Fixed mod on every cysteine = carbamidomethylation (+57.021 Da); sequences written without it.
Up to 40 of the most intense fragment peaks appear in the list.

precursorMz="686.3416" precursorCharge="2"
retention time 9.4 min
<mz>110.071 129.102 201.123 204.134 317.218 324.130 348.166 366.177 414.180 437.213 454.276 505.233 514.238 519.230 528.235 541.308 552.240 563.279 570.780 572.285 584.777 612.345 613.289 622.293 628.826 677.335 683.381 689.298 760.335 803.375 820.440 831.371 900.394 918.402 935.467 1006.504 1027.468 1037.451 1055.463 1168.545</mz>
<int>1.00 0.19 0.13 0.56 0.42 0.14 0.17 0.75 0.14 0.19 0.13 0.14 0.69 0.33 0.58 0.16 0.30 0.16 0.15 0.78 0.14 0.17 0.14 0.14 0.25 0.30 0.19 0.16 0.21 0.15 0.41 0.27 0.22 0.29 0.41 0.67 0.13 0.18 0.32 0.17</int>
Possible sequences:
  DLHADHAASHIGK (99%)
Chemical formula: C58H90N20O19
Explained intensity: 90%
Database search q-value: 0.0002
Protein match: NADH dehydrogenase (ubiquinone) complex I, assembly factor 6 (NDUFAF6, Q330K2)
Residues: 197-209
Taxon: Homo sapiens
Measured neutral mass: 1370.669 Da
Peaks accounted for:
110.071 immonium H
572.285 y11(2+)
366.177 b3
1006.504 y10
528.235 b10(2+)
204.134 y2
317.218 y3
935.467 y9
820.440 y8
519.230 b10-H2O(2+)
1055.463 b10
677.335 precursor-H2O(2+)
552.240 b5
918.402 b9
831.371 b8
628.826 y12(2+)
900.394 b9-H2O
760.335 b7
129.102 y1-H2O
683.381 y7
437.213 b4
1037.451 b10-H2O
1168.545 b11
348.166 b3-H2O
612.345 y6
689.298 b6
563.279 y11-H2O(2+)
541.308 y5
803.375 a8
324.130 internal-HAD
613.289 b12(2+)
584.777 b11(2+)
1027.468 a10
201.123 a2
454.276 y4

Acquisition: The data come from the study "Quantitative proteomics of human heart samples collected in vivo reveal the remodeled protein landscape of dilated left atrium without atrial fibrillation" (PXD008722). The biological source of the sample is Homo sapiens. The protease here was trypsin. Which instrument and fragmentation? Q Exactive and HCD.